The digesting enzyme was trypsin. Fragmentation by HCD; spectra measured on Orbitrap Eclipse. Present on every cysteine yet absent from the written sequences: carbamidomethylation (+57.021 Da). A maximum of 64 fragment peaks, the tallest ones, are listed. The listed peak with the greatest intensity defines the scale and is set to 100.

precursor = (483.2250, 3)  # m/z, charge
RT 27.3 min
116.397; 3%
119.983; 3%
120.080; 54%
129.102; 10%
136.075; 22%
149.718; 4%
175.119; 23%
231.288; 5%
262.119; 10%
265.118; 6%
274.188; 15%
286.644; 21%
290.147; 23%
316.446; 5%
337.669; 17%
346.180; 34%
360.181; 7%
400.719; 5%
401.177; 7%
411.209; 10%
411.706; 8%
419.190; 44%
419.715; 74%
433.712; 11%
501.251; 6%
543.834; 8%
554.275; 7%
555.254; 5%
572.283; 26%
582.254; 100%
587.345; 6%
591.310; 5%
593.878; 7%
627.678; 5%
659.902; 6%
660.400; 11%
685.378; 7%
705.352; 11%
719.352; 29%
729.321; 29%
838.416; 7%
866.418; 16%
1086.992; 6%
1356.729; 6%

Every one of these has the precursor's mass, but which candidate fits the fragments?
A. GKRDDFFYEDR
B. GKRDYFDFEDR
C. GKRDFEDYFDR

GKRDDFFYEDR, labeled A. b and y ions with a match: 11 for A, 3 for B and 2 for C.

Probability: 0.99
What each peak is: 582.254 (y4+); 120.080 (imm(F)); 419.190 (y3+); 719.352 (b6+); 729.321 (y5+); 572.283 (b5+); 290.147 (y2+); 175.119 (y1+); 136.075 (imm(Y)); 286.644 (b5++); 866.418 (b7+); 433.712 (b7++); 360.181 (b6++); 554.275 (b5-H2O+); 401.177 (y3-H2O+); 555.254 (b5-NH3+)